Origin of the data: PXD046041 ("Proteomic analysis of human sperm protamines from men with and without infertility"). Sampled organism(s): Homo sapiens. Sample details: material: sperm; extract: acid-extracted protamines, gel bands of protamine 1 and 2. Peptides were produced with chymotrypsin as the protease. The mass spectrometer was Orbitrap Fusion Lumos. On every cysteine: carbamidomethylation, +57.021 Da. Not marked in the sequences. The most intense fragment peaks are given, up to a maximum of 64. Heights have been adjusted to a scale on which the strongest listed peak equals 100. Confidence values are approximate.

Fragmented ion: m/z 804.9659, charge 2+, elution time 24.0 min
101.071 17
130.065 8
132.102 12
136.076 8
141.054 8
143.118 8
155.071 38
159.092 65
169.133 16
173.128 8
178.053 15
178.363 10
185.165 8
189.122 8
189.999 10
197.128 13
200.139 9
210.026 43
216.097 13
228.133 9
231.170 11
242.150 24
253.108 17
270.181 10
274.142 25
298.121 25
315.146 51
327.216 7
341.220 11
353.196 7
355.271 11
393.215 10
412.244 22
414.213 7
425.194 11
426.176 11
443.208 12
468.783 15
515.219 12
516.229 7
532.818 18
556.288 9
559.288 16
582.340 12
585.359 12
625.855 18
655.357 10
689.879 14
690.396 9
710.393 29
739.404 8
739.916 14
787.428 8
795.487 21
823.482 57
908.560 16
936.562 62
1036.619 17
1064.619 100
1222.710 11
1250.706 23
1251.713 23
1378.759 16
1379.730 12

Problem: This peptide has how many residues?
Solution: Residue count: 14.

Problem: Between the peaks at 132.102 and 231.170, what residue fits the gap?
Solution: The gap is 99.068, which matches valine (V), residue mass 99.068.

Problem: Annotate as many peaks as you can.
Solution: [(101.071, "imm. Q"), (132.102, "y(1)"), (143.118, "a(2)"), (159.092, "imm. W"), (200.139, "QV-CO internal"), (228.133, "QV internal"), (231.170, "y(2)"), (242.150, "QI internal"), (315.146, "QW internal"), (327.216, "b(3)"), (341.220, "y(3)-H2O"), (412.244, "b(8)++"), (414.213, "WQV internal"), (468.783, "b(9)++"), (532.818, "b(10)++"), (556.288, "LQWQ internal"), (582.340, "b(6)"), (625.855, "b(11)++"), (689.879, "b(12)++"), (710.393, "b(7)"), (739.404, "b(13)++"), (795.487, "a(8)"), (823.482, "b(8)"), (936.562, "b(9)"), (1036.619, "a(10)"), (1064.619, "b(10)"), (1222.710, "a(11)"), (1250.706, "b(11)"), (1251.713, "b(11) M+1"), (1378.759, "b(12)")]

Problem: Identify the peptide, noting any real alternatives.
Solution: AVRSPAQILQWQVL, confident, 99%

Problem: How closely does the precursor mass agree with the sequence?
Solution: The expected m/z is 804.9647, making the error +1.5 ppm.

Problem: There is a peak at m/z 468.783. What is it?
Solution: You are looking at b(9)++ at m/z 468.783, which corresponds to the first 9 residues (AVRSPAQIL), charge 2+.

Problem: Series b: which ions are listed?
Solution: b3, b6, b7, b8, b9, b10, b11, b12 and b13.